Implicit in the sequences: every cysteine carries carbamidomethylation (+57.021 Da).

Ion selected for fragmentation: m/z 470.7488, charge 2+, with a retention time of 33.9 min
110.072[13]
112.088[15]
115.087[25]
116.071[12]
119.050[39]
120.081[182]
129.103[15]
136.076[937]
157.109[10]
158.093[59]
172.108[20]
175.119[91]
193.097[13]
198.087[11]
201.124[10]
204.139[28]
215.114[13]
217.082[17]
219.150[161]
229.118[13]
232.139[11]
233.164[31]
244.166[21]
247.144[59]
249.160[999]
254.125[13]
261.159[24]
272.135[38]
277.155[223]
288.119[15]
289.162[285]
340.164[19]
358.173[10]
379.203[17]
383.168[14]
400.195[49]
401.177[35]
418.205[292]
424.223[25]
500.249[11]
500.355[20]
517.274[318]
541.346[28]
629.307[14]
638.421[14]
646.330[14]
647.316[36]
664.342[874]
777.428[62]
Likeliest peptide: YLFVEGGR
Confidence: near certain
Competing matches: n/a
PTMs: none; Matched intensity: 93%; Cleavages seen: 7 of 7; Protein's organism: Homo sapiens; Measured neutral mass: 939.483 Da; Residues the ladder does not order: none
Peak labels: R-NH3 immonium at 112.088 | F immonium at 120.081 | Y immonium at 136.076 | y1-H2O at 157.109 | y1-NH3 at 158.093 | y1 at 175.119 | int(VE-CO) at 201.124 | y2-NH3 at 215.114 | int(FV-CO) at 219.150 | int(VE) at 229.118 | y2 at 232.139 | int(LF-CO) at 233.164 | int(FV) at 247.144 | a2 at 249.160 | int(LF) at 261.159 | y3-NH3 at 272.135 | b2 at 277.155 | y3 at 289.162 | y4-H2O at 400.195 | y4-NH3 at 401.177 | y4 at 418.205 | b3 at 424.223 | y5-NH3 at 500.249 | y5 at 517.274 | y6-H2O at 646.330 | y6-NH3 at 647.316 | y6 at 664.342 | y7 at 777.428

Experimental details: Sampled organism(s): Homo sapiens. Ions fragmented via HCD.